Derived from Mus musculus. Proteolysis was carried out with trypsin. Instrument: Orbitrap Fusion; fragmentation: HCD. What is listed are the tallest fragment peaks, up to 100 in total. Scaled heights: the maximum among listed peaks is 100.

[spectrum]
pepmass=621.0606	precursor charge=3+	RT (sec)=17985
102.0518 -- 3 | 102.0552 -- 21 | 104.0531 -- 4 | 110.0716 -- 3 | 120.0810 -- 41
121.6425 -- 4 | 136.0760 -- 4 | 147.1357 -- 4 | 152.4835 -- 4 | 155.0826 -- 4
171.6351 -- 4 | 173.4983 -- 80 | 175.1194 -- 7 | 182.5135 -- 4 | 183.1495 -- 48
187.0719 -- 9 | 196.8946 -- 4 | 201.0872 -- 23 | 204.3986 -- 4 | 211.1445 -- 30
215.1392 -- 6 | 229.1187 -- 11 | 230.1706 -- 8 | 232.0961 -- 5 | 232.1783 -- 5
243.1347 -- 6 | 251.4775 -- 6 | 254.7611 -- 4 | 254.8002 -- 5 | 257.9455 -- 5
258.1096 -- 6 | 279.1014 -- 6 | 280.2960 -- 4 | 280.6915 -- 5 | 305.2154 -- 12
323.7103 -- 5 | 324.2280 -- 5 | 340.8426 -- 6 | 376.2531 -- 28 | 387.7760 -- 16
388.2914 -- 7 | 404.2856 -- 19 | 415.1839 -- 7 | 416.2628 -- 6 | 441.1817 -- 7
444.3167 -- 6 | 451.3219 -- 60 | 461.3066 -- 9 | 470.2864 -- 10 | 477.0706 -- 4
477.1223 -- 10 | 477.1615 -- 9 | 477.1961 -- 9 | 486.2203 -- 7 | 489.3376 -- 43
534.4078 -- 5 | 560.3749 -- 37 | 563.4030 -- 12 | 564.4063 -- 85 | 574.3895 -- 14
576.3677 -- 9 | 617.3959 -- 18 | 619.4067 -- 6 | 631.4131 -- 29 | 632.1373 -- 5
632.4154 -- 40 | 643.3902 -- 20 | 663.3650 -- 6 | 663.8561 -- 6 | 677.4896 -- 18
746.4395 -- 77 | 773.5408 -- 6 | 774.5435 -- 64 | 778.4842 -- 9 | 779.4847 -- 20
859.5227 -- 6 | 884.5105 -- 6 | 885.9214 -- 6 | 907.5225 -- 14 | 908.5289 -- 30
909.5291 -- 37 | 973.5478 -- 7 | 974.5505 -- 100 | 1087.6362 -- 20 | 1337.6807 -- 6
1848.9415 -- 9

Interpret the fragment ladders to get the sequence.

The precursor m/z of 621.0606 at charge 3+ translates to a neutral mass of 1860.160 Da.

From the C-terminus, the y series, with water plus one proton (19.018) as its origin:
y1 451.3219: +432.3041 = K(+304.21)
y2 564.4063: +113.0844 = L/I
y3 677.4896: +113.0833 = L/I
y4 774.5435: +97.0539 = P
What remains between the final y ion and the whole peptide (MH+)? 1086.62 = residues not identified by this step

b series, N-terminal end first, starting from the mass of a proton (1.007):
b1 376.2531: +375.2458 = A with the terminal +304.21
b2 489.3376: +113.0845 = L/I
b3 560.3749: +71.0373 = A
b4 617.3959: +57.0210 = G
b5 746.4395: +129.0436 = E
b6 859.5227: +113.0832 = L/I
b7 974.5505: +115.0278 = D
b8 1087.6362: +113.0857 = L/I

[TMTpro]-AIAGELDLPILK[TMTpro] is the matched peptide, and its calculated mass is 1860.158 Da. The mass differences alone cannot distinguish L from I.

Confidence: 0.99
Labelled peaks:
- imm(E), 102.0552
- internal-LP-CO, 183.1495
- internal-GE, 187.0719
- internal-LP, 211.1445
- internal-EL-CO, 215.1392
- internal-LD, 229.1187
- internal-EL, 243.1347
- internal-AGE, 258.1096
- whole tag, 305.2154
- internal-LPI, 324.2280
- b1, 376.2531
- y4^2, 387.7760
- internal-GELD, 415.1839
- y5^2, 444.3167
- y1, 451.3219
- b2, 489.3376
- b3, 560.3749
- y2, 564.4063
- b4, 617.3959
- y3, 677.4896
- b5, 746.4395
- y4, 774.5435
- b6, 859.5227
- b7, 974.5505
- b8, 1087.6362